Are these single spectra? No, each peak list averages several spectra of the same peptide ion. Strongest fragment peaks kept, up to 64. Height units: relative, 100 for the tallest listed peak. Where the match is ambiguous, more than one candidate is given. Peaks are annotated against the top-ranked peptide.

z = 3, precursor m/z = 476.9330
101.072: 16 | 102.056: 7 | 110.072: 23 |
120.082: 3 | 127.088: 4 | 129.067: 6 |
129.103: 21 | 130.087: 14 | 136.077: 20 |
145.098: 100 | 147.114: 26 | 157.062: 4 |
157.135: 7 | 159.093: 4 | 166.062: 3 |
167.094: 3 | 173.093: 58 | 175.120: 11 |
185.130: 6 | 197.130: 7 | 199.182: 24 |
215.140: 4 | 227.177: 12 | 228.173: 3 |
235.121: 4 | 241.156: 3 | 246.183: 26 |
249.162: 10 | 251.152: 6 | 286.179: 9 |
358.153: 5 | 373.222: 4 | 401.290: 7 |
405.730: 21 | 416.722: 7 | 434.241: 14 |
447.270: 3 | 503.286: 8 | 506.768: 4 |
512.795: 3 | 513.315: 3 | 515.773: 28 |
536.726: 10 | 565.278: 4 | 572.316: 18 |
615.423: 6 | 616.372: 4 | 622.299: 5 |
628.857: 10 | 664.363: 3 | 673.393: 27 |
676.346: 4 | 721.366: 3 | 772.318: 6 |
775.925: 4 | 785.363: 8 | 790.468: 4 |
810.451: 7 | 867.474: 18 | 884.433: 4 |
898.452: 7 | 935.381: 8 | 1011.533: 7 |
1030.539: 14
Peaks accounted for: y1 +K (147.114), y2 +V (246.183), y5 +GAE (503.286), y6 +L (616.372), y7 +G (673.393), y8 +H (810.451), y8^2+ (405.730), y9 +G (867.474), y9^2+ (434.241), y10 +Y (1030.539), y10^2+ (515.773), y11^2+ +L (572.316), y12^2+ +L (628.857), b2 +TA (173.093), b3 +L (286.179), y1-H2O (129.103), y1-NH3 (130.087), y2-H2O (228.173), y10-H2O^2+ (506.768), a2 (145.098), int GA-CO (101.072), int GA (129.067), int AL-CO (157.135), int AL (185.130), int LL-CO (199.182), int LL (227.177), int YGH (358.153), int LLYG (447.270), imm E (102.056), imm H (110.072), imm Y (136.077)
First choice: TALLYGHGLGAEVK 0.99
Molecular formula: C65H105N17O19
Intensity explained: 76%
Bonds covered: 10 of 13
Order taken from the database: T1-A2, G10-E12

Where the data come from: Derived from Escherichia coli. The experiment used HCD for fragmentation.